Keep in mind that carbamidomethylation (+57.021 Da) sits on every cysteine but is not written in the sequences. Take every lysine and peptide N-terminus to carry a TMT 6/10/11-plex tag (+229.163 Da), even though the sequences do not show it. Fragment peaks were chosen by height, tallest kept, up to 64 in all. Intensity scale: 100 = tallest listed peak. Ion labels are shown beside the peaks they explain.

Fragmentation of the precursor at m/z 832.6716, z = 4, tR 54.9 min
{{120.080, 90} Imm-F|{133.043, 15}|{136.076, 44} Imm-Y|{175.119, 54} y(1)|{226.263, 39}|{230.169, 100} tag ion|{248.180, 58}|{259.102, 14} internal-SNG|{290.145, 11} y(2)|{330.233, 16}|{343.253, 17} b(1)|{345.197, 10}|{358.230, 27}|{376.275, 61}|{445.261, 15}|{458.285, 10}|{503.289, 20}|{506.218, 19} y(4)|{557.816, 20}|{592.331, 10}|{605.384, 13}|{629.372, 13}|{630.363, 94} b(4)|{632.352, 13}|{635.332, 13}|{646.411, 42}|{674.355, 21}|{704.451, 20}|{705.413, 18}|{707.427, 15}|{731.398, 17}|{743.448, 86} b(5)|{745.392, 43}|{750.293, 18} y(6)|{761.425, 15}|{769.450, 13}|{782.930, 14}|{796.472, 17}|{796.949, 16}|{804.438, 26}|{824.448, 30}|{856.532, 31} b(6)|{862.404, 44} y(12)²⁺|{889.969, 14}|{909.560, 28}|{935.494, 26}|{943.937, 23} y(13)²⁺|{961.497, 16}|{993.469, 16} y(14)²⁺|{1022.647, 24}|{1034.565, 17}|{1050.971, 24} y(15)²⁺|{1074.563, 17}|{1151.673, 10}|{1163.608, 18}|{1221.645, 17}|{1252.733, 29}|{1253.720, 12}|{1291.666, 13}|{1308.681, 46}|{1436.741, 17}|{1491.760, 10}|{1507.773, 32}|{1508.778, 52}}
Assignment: ITADLLSNGIDVYPQKEFDEDSEDR - 0.99
Modifications: only the fixed ones
Error: +0.4 ppm
Share of listed intensity explained: 39%
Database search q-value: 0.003
Protein match: Septin-9 (SEPTIN9, Q9UHD8)
Residues: 461-485
Order not shown by the fragments: T2-D4, S7-I10, P14-D19, E20-D21, S22-E23

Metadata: The sample material stems from Homo sapiens. The study examines how the kinase MST4 drives osteosarcoma cell proliferation. SaOS-2 osteosarcoma cells overexpressing MST4 were compared with empty-vector control cells (three dish replicates each) by TMT-labelled quantitative proteomics, with follow-up PRM validation and siRNA knockdown of candidate proteins. Sample details: strain: SaOS-2; material: osteosarcoma cells; tmt mix: MST4 overexpression and empty vector control, three replicates each. The digest was prepared with trypsin. Instrument and fragmentation method: Orbitrap Fusion, HCD.